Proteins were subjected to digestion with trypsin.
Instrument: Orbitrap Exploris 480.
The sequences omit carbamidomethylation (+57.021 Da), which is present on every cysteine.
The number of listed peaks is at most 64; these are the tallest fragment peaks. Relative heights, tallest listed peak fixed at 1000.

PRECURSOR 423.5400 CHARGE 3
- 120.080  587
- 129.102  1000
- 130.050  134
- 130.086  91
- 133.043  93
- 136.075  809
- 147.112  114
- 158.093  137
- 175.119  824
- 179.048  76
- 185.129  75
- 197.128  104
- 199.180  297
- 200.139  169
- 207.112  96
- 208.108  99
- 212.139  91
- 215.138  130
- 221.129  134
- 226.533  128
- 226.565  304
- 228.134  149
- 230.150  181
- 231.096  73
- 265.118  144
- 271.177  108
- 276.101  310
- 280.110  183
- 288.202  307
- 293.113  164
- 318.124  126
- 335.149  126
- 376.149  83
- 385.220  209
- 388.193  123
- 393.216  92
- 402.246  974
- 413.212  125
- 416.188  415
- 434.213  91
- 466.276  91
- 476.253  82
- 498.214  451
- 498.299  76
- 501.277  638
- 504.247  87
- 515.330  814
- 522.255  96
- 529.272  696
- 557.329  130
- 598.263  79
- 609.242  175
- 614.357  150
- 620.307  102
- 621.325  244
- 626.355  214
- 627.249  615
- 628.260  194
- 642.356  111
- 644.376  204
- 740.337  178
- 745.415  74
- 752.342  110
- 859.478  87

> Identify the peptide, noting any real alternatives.
RDGSILEYCR
Estimated confidence: high

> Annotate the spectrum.
- 133.043: imm C(cam)
- 136.075: imm Y
- 158.093: y1-NH3+
- 175.119: y1+
- 318.124: y2-NH3+
- 335.149: y2+
- 388.193: a4+
- 416.188: b4+
- 498.214: y3+
- 501.277: a5+
- 529.272: b5+
- 609.242: y4-H2O+
- 614.357: a6+
- 627.249: y4+
- 642.356: b6+
- 740.337: y5+

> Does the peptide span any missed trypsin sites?
The count is 1, after R1.

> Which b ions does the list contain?
b4, b5 and b6.

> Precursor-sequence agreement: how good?
We calculate m/z 423.5399, so the error is +0.2 ppm.

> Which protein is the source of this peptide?
Oxidoreductase (Ferpe_1732, H9UE42), residues 195 to 204.